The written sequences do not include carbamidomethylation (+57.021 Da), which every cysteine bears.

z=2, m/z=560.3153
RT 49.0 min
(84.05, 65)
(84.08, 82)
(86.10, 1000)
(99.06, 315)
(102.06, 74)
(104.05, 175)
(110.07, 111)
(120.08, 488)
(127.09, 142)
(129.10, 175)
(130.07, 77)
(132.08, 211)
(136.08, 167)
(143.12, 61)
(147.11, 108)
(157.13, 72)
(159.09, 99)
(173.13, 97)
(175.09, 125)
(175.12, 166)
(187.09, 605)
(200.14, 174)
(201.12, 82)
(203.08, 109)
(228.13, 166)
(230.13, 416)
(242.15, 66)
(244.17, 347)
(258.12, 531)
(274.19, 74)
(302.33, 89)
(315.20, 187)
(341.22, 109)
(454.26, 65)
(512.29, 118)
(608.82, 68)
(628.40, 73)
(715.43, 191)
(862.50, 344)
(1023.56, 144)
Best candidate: AWFSSLLAPK
Confidence: high, 99%
Mods: none | Elemental formula: C55H82N12O13 | Precursor error: +3.2 ppm | Intensity explained: 54% | Cleavages seen: 6 of 9 | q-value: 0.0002
Ions assigned:
84.08  imm(K-NH3)
86.10  imm(L/I)
120.08  imm(F)
129.10  y1-H2O
147.11  y1
159.09  imm(W)
173.13  SL-CO internal
201.12  SL internal
230.13  a2
244.17  y2
258.12  b2
315.20  y3
628.40  y6
715.43  y7
862.50  y8

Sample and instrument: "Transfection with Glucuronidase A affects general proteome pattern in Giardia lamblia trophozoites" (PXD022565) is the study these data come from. The sample was obtained from Giardia duodenalis assemblage B. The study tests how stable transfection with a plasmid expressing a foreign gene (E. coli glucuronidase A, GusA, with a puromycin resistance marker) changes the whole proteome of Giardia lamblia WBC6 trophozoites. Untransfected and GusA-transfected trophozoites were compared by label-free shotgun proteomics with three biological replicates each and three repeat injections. Recorded for this sample: strain: WBC6; material: trophozoites; genotype: wild type (untransfected); medium: modified TYI-S-33. The peptides come from proteins digested with trypsin. Acquired on Q Exactive HF with HCD.